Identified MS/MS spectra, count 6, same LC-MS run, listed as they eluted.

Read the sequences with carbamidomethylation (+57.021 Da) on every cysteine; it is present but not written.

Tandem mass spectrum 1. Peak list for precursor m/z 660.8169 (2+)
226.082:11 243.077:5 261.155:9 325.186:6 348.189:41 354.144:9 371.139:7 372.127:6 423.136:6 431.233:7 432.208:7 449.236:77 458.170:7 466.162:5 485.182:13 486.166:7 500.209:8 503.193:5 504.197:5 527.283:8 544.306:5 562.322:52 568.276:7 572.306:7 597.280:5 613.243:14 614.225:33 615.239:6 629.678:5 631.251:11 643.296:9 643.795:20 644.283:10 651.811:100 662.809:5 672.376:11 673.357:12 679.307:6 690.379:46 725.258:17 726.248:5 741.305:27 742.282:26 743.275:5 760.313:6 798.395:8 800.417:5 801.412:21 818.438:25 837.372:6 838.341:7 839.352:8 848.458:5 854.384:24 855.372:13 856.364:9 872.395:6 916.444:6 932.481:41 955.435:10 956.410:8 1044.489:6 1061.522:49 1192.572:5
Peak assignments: 243.077 b2-17; 261.155 y2; 348.189 y3; 371.139 b3-18; 372.127 b3-17; 432.208 y4-17; 449.236 y4; 485.182 b4-18; 486.166 b4-17; 500.209 internal ENQQ; 503.193 b4; 544.306 y5-18; 562.322 y5; 613.243 b5-18; 614.225 b5-17; 631.251 b5; 651.811 p-18^2; 673.357 y6-17; 690.379 y6; 741.305 b6-18; 742.282 b6-17; 801.412 y7-17; 818.438 y7; 854.384 b7-18; 855.372 b7-17; 872.395 b7; 932.481 y8; 955.435 b8-18; 956.410 b8-17; 1044.489 y9-17; 1061.522 y9; 1192.572 y10
Assignment: QMENQQITSNK
Confidence in the match: 0.99
Mods: none
Chemical formula: C52H89N17O21S
Monoisotopic mass: 1319.6140 Da
Explained intensity: 75%

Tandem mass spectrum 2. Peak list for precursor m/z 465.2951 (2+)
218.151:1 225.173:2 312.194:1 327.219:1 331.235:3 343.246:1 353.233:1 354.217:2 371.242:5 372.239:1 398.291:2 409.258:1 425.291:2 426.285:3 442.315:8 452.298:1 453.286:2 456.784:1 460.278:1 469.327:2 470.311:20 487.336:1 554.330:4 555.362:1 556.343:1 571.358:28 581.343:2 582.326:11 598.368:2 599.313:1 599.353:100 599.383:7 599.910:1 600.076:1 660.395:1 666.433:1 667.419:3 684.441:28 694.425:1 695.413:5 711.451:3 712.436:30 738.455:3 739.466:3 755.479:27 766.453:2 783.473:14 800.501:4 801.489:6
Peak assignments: 218.151 y2; 331.235 y3; 343.246 a3; 353.233 b3-18; 354.217 b3-17; 371.242 b3; 442.315 a4; 452.298 b4-18; 453.286 b4-17; 456.784 p-17^2; 460.278 y4; 470.311 b4; 571.358 a5; 581.343 b5-18; 582.326 b5-17; 599.353 b5; 660.395 y6; 684.441 a6; 694.425 b6-18; 695.413 b6-17; 712.436 b6; 755.479 a7; 766.453 b7-17; 783.473 b7
Assignment: RLTVELAK
Confidence in the match: 0.99
Mods: none
Chemical formula: C41H76N12O12
Monoisotopic mass: 928.5706 Da
Explained intensity: 84%

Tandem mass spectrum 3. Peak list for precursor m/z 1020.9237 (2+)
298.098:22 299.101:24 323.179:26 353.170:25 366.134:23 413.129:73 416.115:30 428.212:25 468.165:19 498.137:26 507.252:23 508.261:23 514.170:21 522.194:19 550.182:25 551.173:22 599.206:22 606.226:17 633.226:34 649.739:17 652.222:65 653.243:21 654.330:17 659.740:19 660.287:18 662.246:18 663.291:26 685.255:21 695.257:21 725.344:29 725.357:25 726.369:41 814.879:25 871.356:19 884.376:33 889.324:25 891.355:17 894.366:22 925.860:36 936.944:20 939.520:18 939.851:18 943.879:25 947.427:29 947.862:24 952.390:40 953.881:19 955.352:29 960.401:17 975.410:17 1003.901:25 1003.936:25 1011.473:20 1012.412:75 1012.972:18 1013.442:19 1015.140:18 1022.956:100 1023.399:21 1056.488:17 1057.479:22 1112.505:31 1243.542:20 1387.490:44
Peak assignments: 298.098 b2; 413.129 b3; 507.252 y4; 514.170 internal CDHT; 550.182 b4; 633.226 b5-18; 649.739 b11-18^2; 654.330 y5; 685.255 b12-18^2; 725.357 y6; 814.879 y14^2; 889.324 b15-18^2; 943.879 y16-17^2; 947.862 b16^2; 952.390 y16^2; 1012.412 p-17^2; 1112.505 y10; 1243.542 y11; 1387.490 b12
Assignment: HCDHTFMGTNDAFCTVK
Confidence in the match: 0.99
Mods: only the fixed ones
Chemical formula: C85H125N25O28S3
Monoisotopic mass: 2039.8288 Da
Explained intensity: 34%

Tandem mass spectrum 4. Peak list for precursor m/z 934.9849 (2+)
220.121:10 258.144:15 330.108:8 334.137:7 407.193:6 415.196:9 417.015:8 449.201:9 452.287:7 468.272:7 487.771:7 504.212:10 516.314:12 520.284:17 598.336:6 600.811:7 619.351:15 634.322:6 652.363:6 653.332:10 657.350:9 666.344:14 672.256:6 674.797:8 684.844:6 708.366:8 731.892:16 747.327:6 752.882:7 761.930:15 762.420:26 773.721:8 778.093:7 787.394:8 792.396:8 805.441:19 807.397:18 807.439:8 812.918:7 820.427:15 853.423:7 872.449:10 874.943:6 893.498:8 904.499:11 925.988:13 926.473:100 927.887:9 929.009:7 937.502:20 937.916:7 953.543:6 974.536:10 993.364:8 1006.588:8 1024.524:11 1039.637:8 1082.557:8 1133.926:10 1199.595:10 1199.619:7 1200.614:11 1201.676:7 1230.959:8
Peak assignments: 258.144 y2-18; 330.108 b3-17; 407.193 y3; 520.284 y4; 619.351 y5; 652.363 b6-18; 653.332 b6-17; 666.344 b12-18^2; 731.892 b13^2; 761.930 y13^2; 805.441 y14^2; 807.439 b7; 853.423 b15-17^2; 925.988 p-18^2; 926.473 p-17^2; 1199.619 y10
Assignment: QMSPLIHQSIDVLMEK
Confidence in the match: 0.90
Mods: none
Chemical formula: C81H137N21O25S2
Monoisotopic mass: 1867.9536 Da
Explained intensity: 39%

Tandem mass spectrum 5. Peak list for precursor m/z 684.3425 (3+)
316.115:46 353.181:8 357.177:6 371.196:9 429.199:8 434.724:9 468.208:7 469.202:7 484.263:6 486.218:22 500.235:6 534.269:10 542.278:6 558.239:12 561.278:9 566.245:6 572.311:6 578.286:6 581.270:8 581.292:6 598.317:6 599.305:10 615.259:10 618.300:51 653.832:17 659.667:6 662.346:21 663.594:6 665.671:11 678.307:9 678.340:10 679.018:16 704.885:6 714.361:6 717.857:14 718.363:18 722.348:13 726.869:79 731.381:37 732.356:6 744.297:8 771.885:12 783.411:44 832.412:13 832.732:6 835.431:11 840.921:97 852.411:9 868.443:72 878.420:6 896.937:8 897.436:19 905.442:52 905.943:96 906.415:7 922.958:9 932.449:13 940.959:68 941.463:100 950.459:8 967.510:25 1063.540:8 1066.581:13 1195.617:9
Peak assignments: 316.115 internal AED; 353.181 b4-18; 357.177 internal QEV; 371.196 b4; 429.199 internal LAED; 434.724 y7^2; 468.208 b5-18; 484.263 y8^2; 486.218 b5; 500.235 internal IEQE; 561.278 y4; 581.292 b6-18; 598.317 y10^2; 599.305 b6; 618.300 y5; 653.832 y11-17^2; 662.346 y11^2; 678.340 p-18^3; 714.361 y6-17; 717.857 y12-18^2; 718.363 y12-17^2; 726.869 y12^2; 731.381 y6; 783.411 y13^2; 832.412 y14-17^2; 840.921 y14^2; 868.443 y7; 896.937 y15-17^2; 905.442 y15^2; 905.943 y15^2 M+1; 932.449 y16-17^2; 940.959 y16^2; 941.463 y16^2 M+1; 967.510 y8; 1066.581 y9; 1195.617 y10
Assignment: GLAEDIEQEVVHIGWNNK
Confidence in the match: 0.99
Mods: none
Chemical formula: C90H139N25O30
Monoisotopic mass: 2050.0120 Da
Explained intensity: 80%

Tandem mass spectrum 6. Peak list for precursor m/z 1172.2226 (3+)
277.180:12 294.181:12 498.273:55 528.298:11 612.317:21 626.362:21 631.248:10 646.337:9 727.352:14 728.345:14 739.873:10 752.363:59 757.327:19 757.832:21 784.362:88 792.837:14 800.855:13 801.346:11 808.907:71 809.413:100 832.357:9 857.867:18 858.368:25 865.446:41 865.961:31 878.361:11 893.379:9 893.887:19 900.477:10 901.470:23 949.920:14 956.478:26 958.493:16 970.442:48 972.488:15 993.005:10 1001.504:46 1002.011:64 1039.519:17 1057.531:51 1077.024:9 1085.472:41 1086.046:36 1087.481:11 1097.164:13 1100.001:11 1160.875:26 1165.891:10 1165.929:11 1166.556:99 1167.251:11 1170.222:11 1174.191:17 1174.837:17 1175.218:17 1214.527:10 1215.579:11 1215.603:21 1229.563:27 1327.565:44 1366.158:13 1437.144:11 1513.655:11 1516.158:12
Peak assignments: 294.181 y2; 498.273 y4; 612.317 y5; 727.352 y6; 757.327 y12^2; 757.832 y12^2 M+1; 784.362 y7; 800.855 y13^2; 857.867 y14^2; 858.368 y14^2 M+1; 865.446 b8-18; 893.379 y15^2; 893.887 y15^2 M+1; 970.442 y8; 1085.472 y9; 1166.556 p-17^3; 1327.565 y11; 1513.655 y12
Assignment: ILGWGIENSTPYWLVANSWNQDWGDNGFFK
Confidence in the match: 0.90
Mods: none
Chemical formula: C166H224N40O46
Monoisotopic mass: 3513.6418 Da
Explained intensity: 38%

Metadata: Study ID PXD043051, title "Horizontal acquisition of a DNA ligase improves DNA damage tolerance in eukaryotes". This sample is of Adineta vaga origin. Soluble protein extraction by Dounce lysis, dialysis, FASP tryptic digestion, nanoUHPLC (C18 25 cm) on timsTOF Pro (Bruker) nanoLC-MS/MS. Experimental condition: material: whole animal soluble protein extract. The proteins had been digested by trypsin. What were the spectra measured on? timsTOF Pro.